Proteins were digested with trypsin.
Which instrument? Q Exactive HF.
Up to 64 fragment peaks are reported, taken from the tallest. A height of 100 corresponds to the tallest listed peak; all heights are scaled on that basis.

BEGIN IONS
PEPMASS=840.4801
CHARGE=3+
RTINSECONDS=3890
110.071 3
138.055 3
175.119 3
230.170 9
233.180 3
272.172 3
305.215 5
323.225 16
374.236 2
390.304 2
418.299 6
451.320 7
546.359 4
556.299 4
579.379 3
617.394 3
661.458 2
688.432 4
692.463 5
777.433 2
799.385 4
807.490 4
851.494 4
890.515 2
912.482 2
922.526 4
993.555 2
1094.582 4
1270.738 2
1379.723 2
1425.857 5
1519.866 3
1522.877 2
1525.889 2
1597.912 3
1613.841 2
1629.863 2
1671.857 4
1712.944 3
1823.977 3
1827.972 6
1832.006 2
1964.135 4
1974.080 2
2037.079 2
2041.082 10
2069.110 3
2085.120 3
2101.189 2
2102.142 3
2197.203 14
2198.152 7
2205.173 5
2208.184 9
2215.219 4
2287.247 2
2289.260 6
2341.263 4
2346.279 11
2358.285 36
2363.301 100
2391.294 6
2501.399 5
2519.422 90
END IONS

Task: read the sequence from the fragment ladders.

The precursor sits at m/z 840.4801 with charge 3+, so the neutral mass is 2518.418 Da.

y series (read from the C-terminus; start 19.018, water plus a proton):
y1 451.320: +432.302 = K(+304.21)
y2 579.379: +128.059 = Q
y3 692.463: +113.084 = L/I
y4 807.490: +115.027 = D
y? 993.555: +186.065 = a gap (could be W, or A + D, or E + G, in either order)
y? 1425.857: +432.302 = K(+304.21)
y? 1832.006: +406.149 = a gap, left open
y? 1974.080: +142.074 = a mass that would fit A + A
y? 2102.142: +128.062 = Q
MH+ - last y ion: 417.28 = L/I with the terminal +304.21

b ladder, starting at 1.007 for a proton, read from the N-terminus:
b1 418.299: +417.292 = L/I with the terminal +304.21
b2 546.359: +128.060 = Q
b3 617.394: +71.035 = A
b4 688.432: +71.038 = A
b5 851.494: +163.062 = Y
b6 922.526: +71.032 = A
b8 1094.582: +172.056 = a gap (could be D + G, in either order)
b10 1597.912: +503.330 = a gap (could be A + K(+304.21), in either order)
b11 1712.944: +115.032 = D
b12 1827.972: +115.028 = D
b14 2069.110: +241.138 = a gap (could be L/I + Q, in either order)
End of the b ladder to MH+ - H2O: 432.31 = K(+304.21)

Given the precursor mass, the b ion at 1597.912 and the y ion at 993.555 break bonds that are 71.03 apart: A

So far the sequence reads [TMTpro]-LQAAYA<172.056>K[TMTpro]ADDLQK[TMTpro], with masses in place of the unread parts. Read L as L or I.

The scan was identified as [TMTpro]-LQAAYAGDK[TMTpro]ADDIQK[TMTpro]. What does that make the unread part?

The gap of 172.056 is GD, calculated 172.048.
Its calculated mass is 2518.421 Da, and the precursor gives 2518.418.

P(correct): 0.99
Peak assignments:
- 2519.42: p
- 451.32: y(1)
- 1827.97: b(12)
- 418.30: b(1)
- 305.22: whole tag
- 692.46: y(3)
- 1425.86: y(7)
- 688.43: b(4)
- 922.53: b(6)
- 546.36: b(2)
- 807.49: y(4)
- 1094.58: b(8)
- 851.49: b(5)
- 2102.14: y(14)
- 1597.91: b(10)
- 617.39: b(3)
- 2085.12: y(14)-NH3
- 1712.94: b(11)
- 2069.11: b(14)
- 579.38: y(2)
- 1522.88: y(8)-H2O
- 1974.08: y(13)
- 390.30: a(1)
- 993.56: y(6)
- 1832.01: y(11)